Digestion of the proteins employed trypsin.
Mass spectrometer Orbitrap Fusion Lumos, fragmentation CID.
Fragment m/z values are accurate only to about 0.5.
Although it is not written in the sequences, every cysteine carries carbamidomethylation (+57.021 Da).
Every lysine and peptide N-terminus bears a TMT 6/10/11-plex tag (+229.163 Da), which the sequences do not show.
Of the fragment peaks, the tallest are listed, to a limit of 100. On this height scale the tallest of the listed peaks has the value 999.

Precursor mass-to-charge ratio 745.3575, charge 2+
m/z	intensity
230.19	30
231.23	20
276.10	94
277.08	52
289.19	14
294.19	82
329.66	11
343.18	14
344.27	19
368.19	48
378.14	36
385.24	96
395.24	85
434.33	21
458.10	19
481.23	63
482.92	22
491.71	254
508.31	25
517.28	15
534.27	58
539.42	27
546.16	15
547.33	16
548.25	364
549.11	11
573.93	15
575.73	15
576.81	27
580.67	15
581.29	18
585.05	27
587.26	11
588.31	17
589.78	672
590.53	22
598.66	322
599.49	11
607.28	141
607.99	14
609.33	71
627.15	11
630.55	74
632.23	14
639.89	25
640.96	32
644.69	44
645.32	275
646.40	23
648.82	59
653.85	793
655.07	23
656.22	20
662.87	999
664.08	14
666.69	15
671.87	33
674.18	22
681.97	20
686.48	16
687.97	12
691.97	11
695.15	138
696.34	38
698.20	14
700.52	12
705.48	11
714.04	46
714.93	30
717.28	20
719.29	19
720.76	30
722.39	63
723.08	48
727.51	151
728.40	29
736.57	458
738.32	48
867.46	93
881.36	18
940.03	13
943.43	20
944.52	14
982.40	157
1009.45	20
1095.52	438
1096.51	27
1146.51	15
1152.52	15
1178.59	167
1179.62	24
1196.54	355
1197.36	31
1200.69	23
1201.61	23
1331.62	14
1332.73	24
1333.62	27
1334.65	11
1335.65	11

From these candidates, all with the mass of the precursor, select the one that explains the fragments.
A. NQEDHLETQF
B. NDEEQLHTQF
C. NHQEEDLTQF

Best fit: C

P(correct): 99%
Peak identities:
* 294.19 = y2
* 395.24 = y3
* 508.31 = y4
* 481.23 = b2
* 609.33 = b3
* 738.32 = b4
* 867.46 = b5
* 982.40 = b6
* 491.71 = b6^2+
* 1095.52 = b7
* 548.25 = b7^2+
* 1196.54 = b8
* 598.66 = b8^2+
* 662.87 = b9^2+
* 276.10 = y2-H2O
* 378.14 = y3-NH3
* 1178.59 = b8-H2O
* 653.85 = b9-H2O^2+
* 736.57 = precursor-H2O^2+
* 1096.51 = b7 13C
* 1197.36 = b8 13C